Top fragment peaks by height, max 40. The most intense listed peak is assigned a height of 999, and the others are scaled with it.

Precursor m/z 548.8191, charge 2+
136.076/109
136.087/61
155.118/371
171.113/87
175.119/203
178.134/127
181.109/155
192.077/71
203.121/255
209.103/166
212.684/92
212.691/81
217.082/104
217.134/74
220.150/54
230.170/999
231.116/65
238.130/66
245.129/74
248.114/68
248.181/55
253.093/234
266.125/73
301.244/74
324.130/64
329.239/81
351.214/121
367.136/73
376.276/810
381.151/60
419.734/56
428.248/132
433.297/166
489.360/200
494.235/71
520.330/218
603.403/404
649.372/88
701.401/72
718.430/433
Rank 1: LGAHDNLK(+229.16) (almost certain, 99%)
Modifications: a TMT 6/10/11-plex tag on K8; Calculated mass: 1095.6239 Da; Error: -0.3 ppm; Intensity explained: 52%; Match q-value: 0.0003; Source protein: Fatty acid-binding protein, intestinal (Fabp2, P55050); Position in protein: 31-38; Taxon: Mus musculus; Order not fixed by the main ion series: L1-G2
Fragment assignments: tag ion 230.170 | y1 376.276 | y4 718.430 | y3 603.403 | y2 489.360 | y5(2+) 428.248 | b2 171.113 | HDN internal 367.136 | GAH internal 266.125 | y4-17 701.401 | b5 494.235 | AHD internal 324.130 | GAHD internal 381.151 | y5-17(2+) 419.734

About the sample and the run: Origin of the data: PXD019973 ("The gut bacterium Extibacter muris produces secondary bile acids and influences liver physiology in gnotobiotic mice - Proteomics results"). Origin (species): Mus musculus. Conditions of this sample: material: liver. Digestion was done with trypsin. Mass spectrometer: Q Exactive HF.